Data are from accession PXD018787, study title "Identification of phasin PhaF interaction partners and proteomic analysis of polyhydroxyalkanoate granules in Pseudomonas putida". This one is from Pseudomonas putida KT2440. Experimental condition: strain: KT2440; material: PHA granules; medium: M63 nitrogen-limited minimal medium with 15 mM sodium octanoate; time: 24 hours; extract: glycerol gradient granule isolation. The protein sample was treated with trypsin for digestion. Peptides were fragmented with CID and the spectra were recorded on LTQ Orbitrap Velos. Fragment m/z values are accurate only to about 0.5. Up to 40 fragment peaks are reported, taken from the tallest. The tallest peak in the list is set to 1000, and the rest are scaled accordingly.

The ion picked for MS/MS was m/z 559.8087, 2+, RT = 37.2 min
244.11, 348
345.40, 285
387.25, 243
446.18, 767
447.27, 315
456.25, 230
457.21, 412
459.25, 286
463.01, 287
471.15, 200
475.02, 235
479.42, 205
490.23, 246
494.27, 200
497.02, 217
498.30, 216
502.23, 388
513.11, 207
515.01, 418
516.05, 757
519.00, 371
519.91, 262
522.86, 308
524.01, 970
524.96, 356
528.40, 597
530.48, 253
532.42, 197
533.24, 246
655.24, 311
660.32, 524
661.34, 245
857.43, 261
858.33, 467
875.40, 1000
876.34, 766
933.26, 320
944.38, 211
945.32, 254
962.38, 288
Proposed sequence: (cam)-VSNTTLTLGR
Confidence in the match: 70%
Competing matches: something unlisted (30%)
Fragment annotation:
244.11,b2
446.18,y4
447.27,y4 M+1
459.25,b4
655.24,b6-18
660.32,y6
661.34,y6 M+1
857.43,y8-18
875.40,y8
944.38,b9
962.38,y9